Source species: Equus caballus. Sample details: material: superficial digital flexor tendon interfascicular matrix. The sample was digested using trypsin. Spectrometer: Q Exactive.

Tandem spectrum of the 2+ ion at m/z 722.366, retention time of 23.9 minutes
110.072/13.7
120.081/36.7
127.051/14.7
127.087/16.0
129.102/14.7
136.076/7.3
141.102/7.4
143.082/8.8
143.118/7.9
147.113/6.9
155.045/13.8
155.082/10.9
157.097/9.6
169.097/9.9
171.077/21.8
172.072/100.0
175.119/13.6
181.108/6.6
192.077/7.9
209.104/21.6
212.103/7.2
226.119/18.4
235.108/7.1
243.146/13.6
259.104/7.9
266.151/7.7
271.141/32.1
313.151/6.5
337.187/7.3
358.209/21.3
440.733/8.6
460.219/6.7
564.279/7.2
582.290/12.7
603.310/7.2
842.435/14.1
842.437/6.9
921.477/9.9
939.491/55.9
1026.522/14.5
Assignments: y1 +K at 147.113 | y3 +PN at 358.209 | y6 +SGT at 603.310 | y9 +PAA at 842.437 | y10 +P at 939.491 | y11 +S at 1026.522 | b2 +GN at 172.072 | b3 +V at 271.141 | y1-H2O at 129.102 | y10-H2O at 921.477 | b2-NH3 at 155.045 | a3 at 243.146 | int PA-CO at 141.102 | int AA at 143.082 | int PA at 169.097 | int PN at 212.103 | int FS at 235.108 | int PPA at 266.151 | int TPN at 313.151 | int PPAA at 337.187 | imm. F at 120.081
Top hit: GNVFSPPAASGTPNK
Confidence: high
Chemical formula: C63H98N18O21
Calculated mass: 1442.7154 Da
Share of listed intensity explained: 63%
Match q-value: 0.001
From protein: Caldesmon 1 (CALD1, A0A3Q2I686)
Measured neutral mass: 1442.717 Da